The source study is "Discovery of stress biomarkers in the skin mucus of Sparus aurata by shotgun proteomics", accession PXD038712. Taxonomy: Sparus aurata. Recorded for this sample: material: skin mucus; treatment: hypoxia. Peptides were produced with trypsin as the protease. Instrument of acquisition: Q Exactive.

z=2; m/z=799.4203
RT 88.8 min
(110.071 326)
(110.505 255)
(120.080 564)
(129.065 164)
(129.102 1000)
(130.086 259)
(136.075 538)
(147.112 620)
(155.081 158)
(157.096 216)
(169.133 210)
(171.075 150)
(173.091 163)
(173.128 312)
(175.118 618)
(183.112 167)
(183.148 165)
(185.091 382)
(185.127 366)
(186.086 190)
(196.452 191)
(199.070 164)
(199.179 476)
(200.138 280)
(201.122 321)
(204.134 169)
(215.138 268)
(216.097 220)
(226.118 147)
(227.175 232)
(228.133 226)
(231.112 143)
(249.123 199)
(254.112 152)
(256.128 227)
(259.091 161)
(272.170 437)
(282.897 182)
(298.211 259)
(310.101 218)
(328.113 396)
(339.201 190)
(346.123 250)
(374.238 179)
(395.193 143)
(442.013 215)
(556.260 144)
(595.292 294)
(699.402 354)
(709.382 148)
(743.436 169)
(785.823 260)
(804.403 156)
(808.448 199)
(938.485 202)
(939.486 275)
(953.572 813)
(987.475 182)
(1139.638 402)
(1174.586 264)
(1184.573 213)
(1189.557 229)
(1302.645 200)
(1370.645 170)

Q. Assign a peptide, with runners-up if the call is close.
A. EESIGEPIQQINLK 90%

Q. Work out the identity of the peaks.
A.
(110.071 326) unassigned
(110.505 255) unassigned
(120.080 564) unassigned
(129.065 164) unassigned
(129.102 1000) y1-H2O
(130.086 259) y1-NH3
(136.075 538) unassigned
(147.112 620) y1
(155.081 158) unassigned
(157.096 216) unassigned
(169.133 210) unassigned
(171.075 150) unassigned
(173.091 163) unassigned
(173.128 312) unassigned
(175.118 618) unassigned
(183.112 167) unassigned
(183.148 165) unassigned
(185.091 382) unassigned
(185.127 366) unassigned
(186.086 190) unassigned
(196.452 191) unassigned
(199.070 164) unassigned
(199.179 476) unassigned
(200.138 280) unassigned
(201.122 321) unassigned
(204.134 169) unassigned
(215.138 268) unassigned
(216.097 220) unassigned
(226.118 147) unassigned
(227.175 232) unassigned
(228.133 226) unassigned
(231.112 143) unassigned
(249.123 199) unassigned
(254.112 152) unassigned
(256.128 227) unassigned
(259.091 161) b2
(272.170 437) unassigned
(282.897 182) unassigned
(298.211 259) unassigned
(310.101 218) unassigned
(328.113 396) b3-H2O
(339.201 190) unassigned
(346.123 250) b3
(374.238 179) y3
(395.193 143) unassigned
(442.013 215) unassigned
(556.260 144) unassigned
(595.292 294) unassigned
(699.402 354) unassigned
(709.382 148) unassigned
(743.436 169) y6
(785.823 260) unassigned
(804.403 156) unassigned
(808.448 199) unassigned
(938.485 202) unassigned
(939.486 275) unassigned
(953.572 813) y8
(987.475 182) unassigned
(1139.638 402) y10
(1174.586 264) unassigned
(1184.573 213) unassigned
(1189.557 229) unassigned
(1302.645 200) unassigned
(1370.645 170) unassigned

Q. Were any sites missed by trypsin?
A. It has none.

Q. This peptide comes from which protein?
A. FERM domain containing kindlin 3b (FERMT3, A0A671WZX9), residues 392 to 405.

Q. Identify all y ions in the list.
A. y1, y3, y6, y8 and y10.

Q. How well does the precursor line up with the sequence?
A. The computed m/z is 799.4252; the error is therefore -6.2 ppm.